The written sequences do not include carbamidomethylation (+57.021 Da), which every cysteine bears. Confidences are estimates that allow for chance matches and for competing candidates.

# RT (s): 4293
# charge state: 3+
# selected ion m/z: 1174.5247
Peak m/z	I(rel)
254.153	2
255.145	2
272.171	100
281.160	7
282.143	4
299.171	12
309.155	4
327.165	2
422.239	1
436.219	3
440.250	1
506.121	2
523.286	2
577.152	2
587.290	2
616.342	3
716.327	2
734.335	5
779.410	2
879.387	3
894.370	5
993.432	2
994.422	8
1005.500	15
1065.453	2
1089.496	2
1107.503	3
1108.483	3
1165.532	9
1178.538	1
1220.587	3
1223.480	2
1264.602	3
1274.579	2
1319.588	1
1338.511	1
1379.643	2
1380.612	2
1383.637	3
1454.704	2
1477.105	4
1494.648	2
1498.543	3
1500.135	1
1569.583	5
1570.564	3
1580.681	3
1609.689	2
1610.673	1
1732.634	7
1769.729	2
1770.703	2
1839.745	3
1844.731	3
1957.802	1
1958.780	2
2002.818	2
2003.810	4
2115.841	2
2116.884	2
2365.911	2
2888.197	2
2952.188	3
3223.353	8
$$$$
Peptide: QVAPGATLM[Oxidation]YEDILYACDDDVCPEYTKDPR - highly likely, 90%
PTMs: oxidation on M9
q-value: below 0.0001
Observed mass: 3520.552 Da
Residues the ladder does not order: Q1-A3, P4-I13, Y15-A16, P23-E24, T26-D28, P29-R30
Ion assignments: y2 (272.171) | y5 (616.342) | y6 (779.410) | y8 (1005.500) | y9 (1165.532) | y10 (1264.602) | y11 (1379.643) | y12 (1494.648) | y13 (1609.689) | y14 (1769.729) | y16 (2003.810) | y17 (2116.884) | y27 (3223.353) | b3 (299.171) | y2-NH3 (255.145) | b3-H2O (281.160) | b3-NH3 (282.143) | b5-NH3 (436.219) | b12-H2O (1274.579) | b25-H2O (2888.197) | int PGAT (327.165) | int PGATL (440.250) | int CDDD (506.121) | int PGATLM[Oxidation] (587.290) | int PEYTKD (734.335)

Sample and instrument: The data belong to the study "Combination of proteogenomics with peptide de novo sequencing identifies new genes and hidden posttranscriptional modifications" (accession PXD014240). The sample derives from Sordaria macrospora. Conditions of this sample: strain: R19027 (wild type); genotype: wild type; genome: PRJNA391581; material: mycelium; time: 7 days; medium: BMM liquid medium; method: trypsin digestion, pH 8. The protein sample was treated with trypsin for digestion.